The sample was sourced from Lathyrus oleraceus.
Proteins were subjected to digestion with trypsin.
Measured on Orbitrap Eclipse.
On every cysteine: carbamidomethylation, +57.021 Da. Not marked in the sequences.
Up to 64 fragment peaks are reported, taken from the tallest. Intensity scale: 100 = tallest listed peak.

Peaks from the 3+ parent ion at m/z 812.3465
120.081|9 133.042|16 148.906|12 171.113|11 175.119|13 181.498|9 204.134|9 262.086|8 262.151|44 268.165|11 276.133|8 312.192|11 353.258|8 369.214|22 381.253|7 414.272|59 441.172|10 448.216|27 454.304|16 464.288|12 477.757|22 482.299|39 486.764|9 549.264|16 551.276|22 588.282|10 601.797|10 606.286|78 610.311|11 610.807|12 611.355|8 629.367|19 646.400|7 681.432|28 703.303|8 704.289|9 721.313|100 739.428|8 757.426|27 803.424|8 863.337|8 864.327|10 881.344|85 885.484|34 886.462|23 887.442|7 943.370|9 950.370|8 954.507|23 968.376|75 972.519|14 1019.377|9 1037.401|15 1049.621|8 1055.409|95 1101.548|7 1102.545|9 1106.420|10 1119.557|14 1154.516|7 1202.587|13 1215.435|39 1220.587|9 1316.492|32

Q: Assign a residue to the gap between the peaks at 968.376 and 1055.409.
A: Peak-to-peak difference 87.033; matches serine (S), residue mass 87.032.

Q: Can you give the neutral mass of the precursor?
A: M = (m/z − 1.00728) × 3 = 2434.018 Da.

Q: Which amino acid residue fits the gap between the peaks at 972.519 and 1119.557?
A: The spacing comes out at 147.038. That corresponds to methionine (M) with oxidation, residue mass 147.035.

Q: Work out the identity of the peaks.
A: 175.119 [y(1) +R] | 262.151 [y(2) +S] | 448.216 [y(4) +GE] | 549.264 [y(5) +T] | 606.286 [y(6) +G] | 721.313 [y(7) +N[Deamidated]] | 881.344 [y(8) +C] | 441.172 [y(8)++] | 968.376 [y(9) +S] | 1055.409 [y(10) +S] | 1215.435 [y(11) +C] | 1316.492 [y(12) +T] | 312.192 [b(3) +TPL] | 369.214 [b(4) +G] | 482.299 [b(5) +I] | 629.367 [b(6) +F] | 757.426 [b(7) +Q] | 885.484 [b(8) +Q] | 972.519 [b(9) +S] | 1119.557 [b(10) +M[Oxidation]] | 703.303 [y(7)-H2O] | 704.289 [y(7)-NH3] | 863.337 [y(8)-H2O] | 950.370 [y(9)-H2O] | 1037.401 [y(10)-H2O] | 464.288 [b(5)-H2O] | 611.355 [b(6)-H2O] | 954.507 [b(9)-H2O] | 1101.548 [b(10)-H2O] | 1202.587 [b(11)-H2O] | 171.113 [a(2)] | 454.304 [a(5)] | 262.086 [int TC] | 268.165 [int PLG] | 276.133 [int FQ] | 381.253 [int PLGI] | 120.081 [imm F] | 133.042 [imm C(cam)] | 1102.545 [b(10)-H2O isotope]

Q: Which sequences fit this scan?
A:
1. TPLGIFQQSM[Oxidation]TCSSCN[Deamidated]GTGESR, 0.98

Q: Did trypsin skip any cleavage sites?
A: No, none.

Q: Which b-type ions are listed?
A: b3, b4, b5, b6, b7, b8, b9 and b10.